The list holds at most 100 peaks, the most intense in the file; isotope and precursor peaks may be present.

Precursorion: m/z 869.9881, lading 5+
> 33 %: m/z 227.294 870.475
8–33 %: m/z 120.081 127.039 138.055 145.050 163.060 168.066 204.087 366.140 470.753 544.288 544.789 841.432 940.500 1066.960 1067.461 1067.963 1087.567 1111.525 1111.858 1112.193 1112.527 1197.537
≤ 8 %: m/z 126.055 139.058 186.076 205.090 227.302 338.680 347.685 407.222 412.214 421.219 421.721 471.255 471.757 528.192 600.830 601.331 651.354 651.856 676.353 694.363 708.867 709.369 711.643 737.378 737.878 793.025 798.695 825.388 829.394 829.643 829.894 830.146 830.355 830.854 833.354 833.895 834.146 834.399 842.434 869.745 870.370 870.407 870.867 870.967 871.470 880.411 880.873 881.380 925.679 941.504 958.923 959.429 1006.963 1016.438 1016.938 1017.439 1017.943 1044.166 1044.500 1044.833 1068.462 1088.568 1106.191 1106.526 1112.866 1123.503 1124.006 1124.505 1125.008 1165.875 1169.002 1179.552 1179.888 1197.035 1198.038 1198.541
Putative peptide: RHAELSFVFLTDGVTGNDSLHESAHSM[Oxidation]R, glycosylated (about 1216 Da of glycan, composition uncertain), 90%
Fragment ions:
833.354 → y7
694.363 → b6
347.685 → b6++
841.432 → b7
421.219 → b7++
940.500 → b8
470.753 → b8++
1087.567 → b9
544.288 → b9++
600.830 → b10++
651.354 → b11++
708.867 → b12++
737.378 → b13++
676.353 → b6-H2O
338.680 → b6-H2O++
412.214 → b7-H2O++
138.055 → oxonium HexNAc fragment
168.066 → oxonium HexNAc-2H2O
186.076 → oxonium HexNAc-H2O
204.087 → oxonium HexNAc
366.140 → oxonium HexHexNAc
528.192 → oxonium Hex2HexNAc
833.895 → Y1++++
1111.525 → Y1+++
120.081 → Imm-F
139.058 → oxonium HexNAc fragment 13C
205.090 → oxonium HexNAc 13C
421.721 → b7++ 13C
471.255 → b8++ 13C
471.757 → b8++ 13C2
544.789 → b9++ 13C
651.856 → b11++ 13C
709.369 → b12++ 13C
737.878 → b13++ 13C
834.146 → Y1++++ 13C
834.399 → Y1++++ 13C2
842.434 → b7 13C
941.504 → b8 13C
1088.568 → b9 13C
1111.858 → Y1+++ 13C
1112.193 → Y1+++ 13C2
1112.527 → Y1+++ 13C3

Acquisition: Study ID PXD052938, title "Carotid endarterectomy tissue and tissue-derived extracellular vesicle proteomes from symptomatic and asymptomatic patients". The analysed material came from Homo sapiens. Enzyme used for proteolysis: trypsin. Fragmentation by HCD; spectra measured on Orbitrap Exploris 480.